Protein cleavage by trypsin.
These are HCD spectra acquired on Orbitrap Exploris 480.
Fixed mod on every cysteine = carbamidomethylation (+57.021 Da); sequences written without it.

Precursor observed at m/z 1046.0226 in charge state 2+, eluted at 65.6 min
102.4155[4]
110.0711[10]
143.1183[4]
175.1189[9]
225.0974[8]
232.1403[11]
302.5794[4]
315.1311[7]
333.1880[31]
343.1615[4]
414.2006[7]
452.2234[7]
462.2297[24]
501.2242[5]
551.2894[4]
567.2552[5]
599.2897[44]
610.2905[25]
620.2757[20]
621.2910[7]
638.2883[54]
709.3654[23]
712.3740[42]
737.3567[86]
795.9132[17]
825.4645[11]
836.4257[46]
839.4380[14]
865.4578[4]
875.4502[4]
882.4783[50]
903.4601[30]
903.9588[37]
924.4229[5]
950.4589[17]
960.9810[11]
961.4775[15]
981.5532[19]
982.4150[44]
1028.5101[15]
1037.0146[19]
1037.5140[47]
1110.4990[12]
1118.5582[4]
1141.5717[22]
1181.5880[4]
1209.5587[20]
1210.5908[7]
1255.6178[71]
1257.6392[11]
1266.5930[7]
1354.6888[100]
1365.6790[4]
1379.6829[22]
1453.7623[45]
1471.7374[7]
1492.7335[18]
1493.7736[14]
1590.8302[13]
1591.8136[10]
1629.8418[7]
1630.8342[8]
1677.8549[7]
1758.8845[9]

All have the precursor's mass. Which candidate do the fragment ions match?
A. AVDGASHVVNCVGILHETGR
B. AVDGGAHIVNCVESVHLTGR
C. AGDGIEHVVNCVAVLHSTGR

Option A. Matched b and y ions: 33 for A, 7 for B and 8 for C.

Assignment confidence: very strong
Peak annotations: y1 +R (175.1189) | y2 +G (232.1403) | y3 +T (333.1880) | y4 +E (462.2297) | y5 +H (599.2897) | y6 +L (712.3740) | y7 +I (825.4645) | y8 +G (882.4783) | y9 +V (981.5532) | y10 +C (1141.5717) | y11 +N (1255.6178) | y12 +V (1354.6888) | y13 +V (1453.7623) | y14 +H (1590.8302) | y14²⁺ (795.9132) | y15 +S (1677.8549) | y15²⁺ (839.4380) | y17²⁺ +GA (903.4601) | y18²⁺ +D (960.9810) | b4 (343.1615) | b5 +A (414.2006) | b6 +S (501.2242) | b7 +H (638.2883) | b8 +V (737.3567) | b9 +V (836.4257) | b10 +N (950.4589) | b11 +C (1110.4990) | b12 +V (1209.5587) | b13 +G (1266.5930) | b14 +I (1379.6829) | b15 +L (1492.7335) | b16 +H (1629.8418) | b17 +E (1758.8845) | y8-NH3 (865.4578) | b7-H2O (620.2757) | a2 (143.1183) | a7 (610.2905) | a8 (709.3654) | p-H2O²⁺ (1037.0146) | p-NH3²⁺ (1037.5140) | int. SH (225.0974) | Imm-H (110.0711) | y17²⁺ iso1 (903.9588) | y18²⁺ iso1 (961.4775) | b16 iso1 (1630.8342)